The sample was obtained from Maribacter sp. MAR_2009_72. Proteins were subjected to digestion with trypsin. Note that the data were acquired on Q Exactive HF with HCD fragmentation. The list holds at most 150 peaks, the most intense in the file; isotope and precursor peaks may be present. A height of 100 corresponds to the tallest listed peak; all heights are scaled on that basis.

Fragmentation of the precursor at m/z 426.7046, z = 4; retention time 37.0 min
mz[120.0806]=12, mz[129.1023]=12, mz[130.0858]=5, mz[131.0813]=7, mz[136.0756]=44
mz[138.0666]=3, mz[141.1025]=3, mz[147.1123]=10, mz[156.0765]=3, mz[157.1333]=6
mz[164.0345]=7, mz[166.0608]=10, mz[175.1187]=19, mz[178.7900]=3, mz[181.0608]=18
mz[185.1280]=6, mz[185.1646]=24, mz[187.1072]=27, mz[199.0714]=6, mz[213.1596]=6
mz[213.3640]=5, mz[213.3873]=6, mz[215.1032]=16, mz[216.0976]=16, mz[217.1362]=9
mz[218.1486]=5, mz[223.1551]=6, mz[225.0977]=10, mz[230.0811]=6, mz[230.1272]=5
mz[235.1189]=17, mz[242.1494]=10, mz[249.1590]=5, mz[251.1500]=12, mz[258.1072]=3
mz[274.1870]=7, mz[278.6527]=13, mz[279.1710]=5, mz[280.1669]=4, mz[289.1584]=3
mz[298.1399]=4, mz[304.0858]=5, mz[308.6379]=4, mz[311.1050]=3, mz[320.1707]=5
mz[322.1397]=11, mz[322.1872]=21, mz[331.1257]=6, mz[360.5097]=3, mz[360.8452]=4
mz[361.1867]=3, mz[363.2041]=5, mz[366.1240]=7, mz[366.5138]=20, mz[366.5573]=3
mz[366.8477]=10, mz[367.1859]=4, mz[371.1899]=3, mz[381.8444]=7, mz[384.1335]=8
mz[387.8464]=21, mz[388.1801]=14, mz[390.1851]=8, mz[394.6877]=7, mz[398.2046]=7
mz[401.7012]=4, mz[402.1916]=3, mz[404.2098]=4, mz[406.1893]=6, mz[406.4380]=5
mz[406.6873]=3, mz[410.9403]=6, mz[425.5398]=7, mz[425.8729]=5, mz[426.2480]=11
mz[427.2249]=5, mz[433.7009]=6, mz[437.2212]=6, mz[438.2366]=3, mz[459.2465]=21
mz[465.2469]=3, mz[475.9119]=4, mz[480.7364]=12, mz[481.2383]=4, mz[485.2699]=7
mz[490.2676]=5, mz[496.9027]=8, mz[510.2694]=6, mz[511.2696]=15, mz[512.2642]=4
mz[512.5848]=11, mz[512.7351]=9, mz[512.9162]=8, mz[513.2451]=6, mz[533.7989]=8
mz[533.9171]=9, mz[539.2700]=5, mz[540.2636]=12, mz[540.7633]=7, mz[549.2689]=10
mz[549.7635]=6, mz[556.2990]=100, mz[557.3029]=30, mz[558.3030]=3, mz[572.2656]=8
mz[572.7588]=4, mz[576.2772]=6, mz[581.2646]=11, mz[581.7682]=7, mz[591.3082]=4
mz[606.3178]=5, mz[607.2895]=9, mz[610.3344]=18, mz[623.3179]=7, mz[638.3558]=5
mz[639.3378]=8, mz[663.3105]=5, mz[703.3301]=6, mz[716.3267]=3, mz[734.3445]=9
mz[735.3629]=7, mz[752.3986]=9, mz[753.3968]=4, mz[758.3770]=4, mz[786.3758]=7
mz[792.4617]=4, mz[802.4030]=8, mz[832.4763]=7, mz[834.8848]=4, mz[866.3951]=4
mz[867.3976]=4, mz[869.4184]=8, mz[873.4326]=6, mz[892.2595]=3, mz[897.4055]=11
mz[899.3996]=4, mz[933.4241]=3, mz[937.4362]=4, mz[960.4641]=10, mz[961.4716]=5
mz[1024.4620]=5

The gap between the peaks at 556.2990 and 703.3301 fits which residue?
Delta = 147.0311; match: methionine (M) with oxidation (residue mass 147.0354).

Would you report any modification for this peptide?
Yes. On the peptide: oxidation on M10.

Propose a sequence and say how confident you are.
SQDVLHSAYM[Oxidation]PHFR
Probability: 0.99

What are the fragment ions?
F immonium 120.0806
Y immonium 136.0756
y1 175.1187
b2-NH3 199.0714
b2 216.0976
y3++ 230.1272
y5+++ 235.1189
y4++ 278.6527
int(SAY) 322.1397
y2 322.1872
b3 331.1257
y9+++ 387.8464
y9+++ M+1 388.1801
y6-CH4SO++ 401.7012
y6++ 433.7009
y3 459.2465
int(DVLH) 465.2469
y8-CH4SO++ 480.7364
y8-CH4SO++ M+1 481.2383
y12+++ 496.9027
y8++ 512.7351
y4-NH3 539.2700
y9-CH4SO++ 549.2689
y4 556.2990
y4 M+1 557.3029
y4 M+2 558.3030
y9-H2O++ 572.2656
y9-NH3++ 572.7588
y9++ 581.2646
y9++ M+1 581.7682
y5-CH4SO 639.3378
b6-NH3 663.3105
y5 703.3301
y6-CH4SO 802.4030
y6 866.3951
y6 M+1 867.3976
y7-CH4SO 873.4326
y7 937.4362
y8-CH4SO 960.4641
y8-CH4SO M+1 961.4716
y8 1024.4620